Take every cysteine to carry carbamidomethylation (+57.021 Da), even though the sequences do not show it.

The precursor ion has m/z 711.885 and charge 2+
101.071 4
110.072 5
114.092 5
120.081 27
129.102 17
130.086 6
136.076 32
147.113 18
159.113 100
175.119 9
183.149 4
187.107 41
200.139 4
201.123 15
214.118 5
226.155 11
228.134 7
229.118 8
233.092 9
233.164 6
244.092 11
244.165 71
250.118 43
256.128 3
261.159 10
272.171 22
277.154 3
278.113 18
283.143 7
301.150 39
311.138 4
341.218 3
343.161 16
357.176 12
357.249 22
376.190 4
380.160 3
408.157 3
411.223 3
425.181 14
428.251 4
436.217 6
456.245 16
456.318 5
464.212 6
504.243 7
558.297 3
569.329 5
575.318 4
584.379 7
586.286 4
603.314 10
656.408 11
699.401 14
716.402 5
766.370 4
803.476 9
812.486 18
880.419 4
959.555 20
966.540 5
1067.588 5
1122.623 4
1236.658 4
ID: SVNYFLDQVLPK
Match probability: 0.99
Other possibilities: n/a
Modified residues: none
Molecular formula: C67H103N15O19
Calculated mass: 1421.7555 Da
Explained intensity: 79%
Observed mass: 1421.755 Da
Order not fixed by the main ion series: S1-V2
Ions assigned: 147.113 = y1; 244.165 = y2; 357.249 = y3; 456.318 = y4; 584.379 = y5; 699.401 = y6; 812.486 = y7; 959.555 = y8; 1122.623 = y9; 1236.658 = y10; 187.107 = b2; 301.150 = b3; 464.212 = b4; 129.102 = y1-H2O; 130.086 = y1-NH3; 226.155 = y2-H2O; 283.143 = b3-H2O; 159.113 = a2; 436.217 = a4; 200.139 = int QV-CO; 214.118 = int VN; 228.134 = int QV; 233.164 = int FL-CO; 244.092 = int DQ; 250.118 = int NY-CO; 261.159 = int FL; 278.113 = int NY; 311.138 = int YF; 341.218 = int QVL; 343.161 = int DQV; 357.176 = int LDQ; 425.181 = int NYF; 456.245 = int LDQV; 504.243 = int FLDQ; 101.071 = imm Q; 120.081 = imm F; 136.076 = imm Y
Likely interfering peptide: DIETYFPSAILR, 2+, precursor 712.87. Ions: 175.119 = y1; 229.118 = b2; 656.408 = y6; 803.476 = y7; 966.540 = y8; 1067.588 = y9

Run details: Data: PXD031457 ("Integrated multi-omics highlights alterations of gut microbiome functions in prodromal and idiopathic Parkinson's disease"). Fecal proteins reduced (DTT), alkylated (iodoacetamide), SP3 bead clean-up, trypsin digestion, two peptide elution fractions; nanoLC on Acclaim PepMap C18 coupled via TriVersa NanoMate to Q Exactive HF, full MS 350-1550 m/z at 120,000 resolution, label-free. Proteolysis: trypsin. Analysis was carried out on Q Exactive HF.